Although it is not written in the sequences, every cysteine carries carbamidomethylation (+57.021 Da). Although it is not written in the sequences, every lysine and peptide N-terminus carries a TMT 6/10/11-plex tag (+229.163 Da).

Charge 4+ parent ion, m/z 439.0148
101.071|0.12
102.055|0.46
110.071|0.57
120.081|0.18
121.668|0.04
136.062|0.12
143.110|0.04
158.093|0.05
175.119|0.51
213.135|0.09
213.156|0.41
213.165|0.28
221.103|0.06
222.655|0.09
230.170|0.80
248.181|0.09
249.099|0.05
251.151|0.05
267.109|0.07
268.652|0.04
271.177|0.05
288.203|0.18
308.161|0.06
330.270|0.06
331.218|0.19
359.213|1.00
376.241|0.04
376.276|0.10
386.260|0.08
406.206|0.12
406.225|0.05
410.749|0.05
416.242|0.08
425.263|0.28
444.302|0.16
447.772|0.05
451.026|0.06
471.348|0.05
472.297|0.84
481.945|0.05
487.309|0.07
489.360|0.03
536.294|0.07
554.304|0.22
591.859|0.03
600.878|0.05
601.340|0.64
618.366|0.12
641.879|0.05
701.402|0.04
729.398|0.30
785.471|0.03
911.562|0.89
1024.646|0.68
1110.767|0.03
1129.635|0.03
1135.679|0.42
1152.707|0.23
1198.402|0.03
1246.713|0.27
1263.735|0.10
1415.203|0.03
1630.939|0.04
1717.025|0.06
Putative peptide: EIEQLKEHLR (99%)
Formula: C72[13C]8H135N19[15N]2O22
Monoisotopic mass: 1752.0300 Da
Mass error: +0.1 ppm
Explained intensity: 77%
Cleavages seen: 9 of 9
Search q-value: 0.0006
From protein: TRIO and F-actin-binding protein (TRIOBP, Q9H2D6)
Position in protein: 2338-2347
Organism: Homo sapiens
Observed mass: 1752.030 Da
Residues the ladder does not order: none
Marked peaks: 101.071: immonium Q, 102.055: immonium E, 110.071: immonium H, 158.093: y1-NH3, 175.119: y1, 213.135: y3^2, 230.170: whole tag, 249.099: internal-EH-H2O, 251.151: internal-HL, 267.109: internal-EH, 268.652: y4-H2O^2, 271.177: y2-NH3, 288.203: y2, 331.218: a1, 359.213: b1, 425.263: y3, 444.302: a2, 447.772: y5-NH3^2, 471.348: internal-LK, 472.297: b2, 487.309: internal-KE, 536.294: y4-H2O, 554.304: y4, 591.859: b6-NH3^2, 601.340: b3, 701.402: a4, 729.398: b4, 911.562: y5, 1024.646: y6, 1135.679: y7-NH3, 1152.707: y7, 1263.735: y8-H2O

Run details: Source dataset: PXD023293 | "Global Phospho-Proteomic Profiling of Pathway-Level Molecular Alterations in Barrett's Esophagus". Biological source: Homo sapiens. Proteins were digested with trypsin. The mass spectrometer used for acquisition was Q Exactive HF-X. Processing: isotope clusters collapsed and converted to charge 1; other peaks left as measured.